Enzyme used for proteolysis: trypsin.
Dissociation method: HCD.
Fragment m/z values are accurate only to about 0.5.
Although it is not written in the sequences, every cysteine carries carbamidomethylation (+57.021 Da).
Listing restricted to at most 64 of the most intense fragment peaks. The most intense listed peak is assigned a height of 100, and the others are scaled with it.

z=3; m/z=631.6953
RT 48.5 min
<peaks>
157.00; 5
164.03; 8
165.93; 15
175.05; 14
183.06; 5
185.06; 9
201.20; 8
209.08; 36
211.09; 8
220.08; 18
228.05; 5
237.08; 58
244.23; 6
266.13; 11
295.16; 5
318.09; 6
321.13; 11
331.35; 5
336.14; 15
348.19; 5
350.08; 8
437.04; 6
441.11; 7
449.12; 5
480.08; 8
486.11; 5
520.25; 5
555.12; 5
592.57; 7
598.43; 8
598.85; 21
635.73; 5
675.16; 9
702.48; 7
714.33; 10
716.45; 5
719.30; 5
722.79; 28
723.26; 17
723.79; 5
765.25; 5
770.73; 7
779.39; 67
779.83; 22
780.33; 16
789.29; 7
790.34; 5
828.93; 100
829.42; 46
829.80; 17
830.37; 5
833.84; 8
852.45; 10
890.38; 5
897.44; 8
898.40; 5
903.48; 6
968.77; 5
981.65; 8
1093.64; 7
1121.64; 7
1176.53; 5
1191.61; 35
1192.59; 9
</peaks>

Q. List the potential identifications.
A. VHVLPRPLESTGAVVYR
Posterior probability: 99%
Not ruled out: none close

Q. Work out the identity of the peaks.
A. y15(2+) 828.93, y14(2+) 779.39, b2 237.08, a2 209.08, y11 1191.61, y13(2+) 722.79, y16(3+) 598.85, b2-NH3 220.08, b3 336.14, y1 175.05, y2-NH3 321.13, y13-NH3(2+) or y13-H2O(2+) 714.33, y8 852.45, y11 iso1 1192.59, y16(2+) 897.44, b6 702.48, b3-H2O 318.09, y7 765.25, y1-H2O 157.00, b4 449.12

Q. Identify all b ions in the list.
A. b2, b3, b4 and b6.

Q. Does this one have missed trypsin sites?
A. There are none.

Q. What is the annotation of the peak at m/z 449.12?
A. The ion b4 accounts for m/z 449.12: the first 4 residues (VHVL), charge 1+.